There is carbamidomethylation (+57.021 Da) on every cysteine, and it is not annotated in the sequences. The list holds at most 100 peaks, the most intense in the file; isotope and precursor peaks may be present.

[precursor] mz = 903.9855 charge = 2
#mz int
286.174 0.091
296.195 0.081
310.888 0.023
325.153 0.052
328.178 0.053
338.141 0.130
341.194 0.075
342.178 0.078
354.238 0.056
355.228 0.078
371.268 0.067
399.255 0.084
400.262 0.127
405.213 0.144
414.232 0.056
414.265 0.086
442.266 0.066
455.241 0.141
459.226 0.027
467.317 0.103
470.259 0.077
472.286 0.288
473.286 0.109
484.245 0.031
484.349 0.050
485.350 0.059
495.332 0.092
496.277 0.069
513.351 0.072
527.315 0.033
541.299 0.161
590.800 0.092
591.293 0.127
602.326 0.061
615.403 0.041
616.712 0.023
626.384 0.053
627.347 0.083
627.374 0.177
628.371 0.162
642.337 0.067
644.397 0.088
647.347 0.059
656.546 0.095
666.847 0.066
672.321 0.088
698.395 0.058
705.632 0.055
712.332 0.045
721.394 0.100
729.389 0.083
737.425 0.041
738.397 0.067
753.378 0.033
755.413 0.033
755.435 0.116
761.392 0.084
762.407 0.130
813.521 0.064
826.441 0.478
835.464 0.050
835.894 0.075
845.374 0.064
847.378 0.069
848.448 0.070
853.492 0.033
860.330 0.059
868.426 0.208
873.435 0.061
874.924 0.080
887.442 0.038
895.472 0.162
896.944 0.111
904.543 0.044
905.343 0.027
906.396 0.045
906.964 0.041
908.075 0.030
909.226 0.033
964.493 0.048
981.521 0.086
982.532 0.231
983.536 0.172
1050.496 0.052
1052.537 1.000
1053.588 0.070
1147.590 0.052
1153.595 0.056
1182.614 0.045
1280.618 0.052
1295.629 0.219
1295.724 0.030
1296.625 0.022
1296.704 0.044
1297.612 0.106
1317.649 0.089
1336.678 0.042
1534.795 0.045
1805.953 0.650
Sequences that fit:
#1 TLALLDQPEPQEPTVR | 0.99
Chemical formula: C79H131N21O27 | Theoretical neutral mass: 1805.9523 Da | Share of listed intensity explained: 36% | Protein match: Anti-sigma factor, ChrR-family (chrR, A0A0H3C6C8) | Organism: Caulobacter vibrioides | Precursor neutral mass: 1805.956 Da
Peak labels: 286.17 -> b3 | 399.26 -> b4 | 470.26 -> internal LLDQ | 472.29 -> y4 | 473.29 -> y4 13C | 590.80 -> y10++ | 627.37 -> b6 | 729.39 -> y6 | 737.43 -> b7-H2O | 738.40 -> b7-NH3 | 755.44 -> b7 | 761.39 -> y13++ | 826.44 -> y7 | 835.46 -> b8-NH3 | 895.47 -> precursor-NH3++ | 964.49 -> b9-NH3 | 981.52 -> b9 | 1052.54 -> y9 | 1295.63 -> y11 | 1296.63 -> y11 13C | 1317.65 -> b12-H2O

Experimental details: The sample derives from Caulobacter vibrioides NA1000. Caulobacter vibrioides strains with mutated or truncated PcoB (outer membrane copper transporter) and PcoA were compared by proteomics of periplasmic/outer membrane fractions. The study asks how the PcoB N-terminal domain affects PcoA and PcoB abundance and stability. Recorded for this sample: strain: NA1000; medium: PYE. Protease for the digest: trypsin. For these measurements the instrument was timsTOF Pro.